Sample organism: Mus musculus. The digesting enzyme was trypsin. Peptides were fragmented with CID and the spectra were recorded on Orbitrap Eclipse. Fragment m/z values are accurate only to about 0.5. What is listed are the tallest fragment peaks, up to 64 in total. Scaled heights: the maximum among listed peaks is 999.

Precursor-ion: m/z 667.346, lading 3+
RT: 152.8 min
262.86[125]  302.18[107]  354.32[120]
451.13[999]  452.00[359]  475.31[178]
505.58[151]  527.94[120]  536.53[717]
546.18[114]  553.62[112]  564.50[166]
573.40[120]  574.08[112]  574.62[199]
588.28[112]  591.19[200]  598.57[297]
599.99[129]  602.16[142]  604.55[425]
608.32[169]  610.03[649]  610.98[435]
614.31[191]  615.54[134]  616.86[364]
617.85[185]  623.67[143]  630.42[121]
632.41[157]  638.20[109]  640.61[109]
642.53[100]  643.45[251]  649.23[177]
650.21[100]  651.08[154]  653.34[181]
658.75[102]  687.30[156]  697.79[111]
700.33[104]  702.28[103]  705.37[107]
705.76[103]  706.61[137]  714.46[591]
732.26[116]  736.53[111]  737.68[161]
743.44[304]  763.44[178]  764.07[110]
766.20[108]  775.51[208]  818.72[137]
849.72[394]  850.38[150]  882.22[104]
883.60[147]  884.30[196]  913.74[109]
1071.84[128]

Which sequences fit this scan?
- (+42.01)-MEGDVLDTLEALGYK(+304.21): confident, 98%

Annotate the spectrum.
451.13 [y1], 452.00 [y1 iso1], 475.31 [b4], 573.40 [b10^2], 599.99 [y8^2 or b11-H2O^2], 614.31 [y2], 687.30 [b6], 763.44 [y11^2], 775.51 [b14^2], 849.72 [y13^2]